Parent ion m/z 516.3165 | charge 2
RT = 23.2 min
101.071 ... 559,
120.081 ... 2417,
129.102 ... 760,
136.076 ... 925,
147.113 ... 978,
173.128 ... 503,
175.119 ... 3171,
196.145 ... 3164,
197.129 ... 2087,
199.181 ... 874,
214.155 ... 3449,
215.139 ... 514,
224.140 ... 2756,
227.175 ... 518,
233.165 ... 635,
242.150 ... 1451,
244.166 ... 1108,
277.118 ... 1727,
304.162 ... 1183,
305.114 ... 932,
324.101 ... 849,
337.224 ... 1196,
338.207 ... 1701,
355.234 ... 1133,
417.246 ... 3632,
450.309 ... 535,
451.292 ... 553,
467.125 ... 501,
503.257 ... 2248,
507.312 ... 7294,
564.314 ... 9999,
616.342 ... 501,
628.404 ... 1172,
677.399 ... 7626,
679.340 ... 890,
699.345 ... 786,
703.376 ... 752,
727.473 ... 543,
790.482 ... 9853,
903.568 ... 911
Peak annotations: 175.119 y_1 +R, 304.162 y_2 +E, 417.246 y_3 +L, 564.314 y_4 +F, 677.399 y_5 +L, 790.482 y_6 +L, 903.568 y_7 +L, 242.150 b_2 +QL, 355.234 b_3 +L, 224.140 b_2-18, 337.224 b_3-18, 338.207 b_3-17, 450.309 b_4-18, 451.292 b_4-17, 101.071 a_1, 214.155 a_2, 507.312 parent-18^2, 199.181 internal LL-28, 227.175 internal LL, 120.081 F immonium
Proposed sequence: QLLLFLER, probability 0.99
Formula: C49H82N12O12 | Mass error: +0.9 ppm | Share of listed intensity explained: 74% | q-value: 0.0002 | Taxon: Vibrio cholerae | Precursor neutral mass: 1030.618 Da | Order not fixed by the main ion series: none
Likely also present: FHATELFSLGAEAR (3+), giving 503.257 y_5, 616.342 y_6, 699.345 b_6, 703.376 y_7

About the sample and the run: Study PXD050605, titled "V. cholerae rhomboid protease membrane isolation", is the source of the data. Sample source (organism): Vibrio cholerae O1 biovar El Tor str. N16961. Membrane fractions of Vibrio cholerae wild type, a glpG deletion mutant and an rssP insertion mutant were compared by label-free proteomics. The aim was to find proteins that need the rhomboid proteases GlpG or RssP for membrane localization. Cells lysed by French Press, membranes pelleted by ultracentrifugation, SDS-PAGE gel cut into 10 bands, in-gel trypsin digestion, nanoLC-MS/MS on Orbitrap Fusion Lumos, data-dependent acquisition. Sample conditions: strain: N16961; material: membrane fraction; fraction: gel band 10. The protease here was trypsin. The measurements were made on Orbitrap Fusion Lumos.